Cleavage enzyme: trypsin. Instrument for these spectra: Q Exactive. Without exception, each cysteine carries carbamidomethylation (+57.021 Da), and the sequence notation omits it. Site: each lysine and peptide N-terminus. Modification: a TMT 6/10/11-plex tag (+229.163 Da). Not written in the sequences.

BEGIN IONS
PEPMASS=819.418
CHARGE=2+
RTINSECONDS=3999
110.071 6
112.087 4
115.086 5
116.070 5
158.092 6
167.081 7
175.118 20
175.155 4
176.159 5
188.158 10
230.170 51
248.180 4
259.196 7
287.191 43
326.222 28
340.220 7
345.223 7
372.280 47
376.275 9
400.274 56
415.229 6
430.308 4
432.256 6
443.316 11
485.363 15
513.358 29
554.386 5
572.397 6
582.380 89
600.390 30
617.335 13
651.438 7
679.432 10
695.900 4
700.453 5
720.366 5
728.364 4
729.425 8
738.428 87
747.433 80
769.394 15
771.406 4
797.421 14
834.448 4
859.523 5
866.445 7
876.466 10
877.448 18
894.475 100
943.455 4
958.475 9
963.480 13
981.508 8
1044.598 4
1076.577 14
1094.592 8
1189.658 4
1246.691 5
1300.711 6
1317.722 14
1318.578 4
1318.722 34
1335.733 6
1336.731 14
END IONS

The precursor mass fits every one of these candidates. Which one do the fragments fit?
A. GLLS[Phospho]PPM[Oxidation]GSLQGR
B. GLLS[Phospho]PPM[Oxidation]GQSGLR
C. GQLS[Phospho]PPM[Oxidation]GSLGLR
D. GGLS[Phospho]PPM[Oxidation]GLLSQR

B = GLLS[Phospho]PPM[Oxidation]GQSGLR.

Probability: 0.99
Fragment assignments:
  894.475 y9-64
  582.380 b4-98
  400.274 b2
  230.170 cleaved tag
  372.280 a2
  287.191 b1
  513.358 b3
  175.118 y1
  485.363 a3
  797.421 y8-64
  617.335 y6
  679.432 b5-98
  958.475 y9
  345.223 y3
  259.196 a1
  432.256 y4
  158.092 y1-17
  415.229 y4-17
  112.087 immonium R-17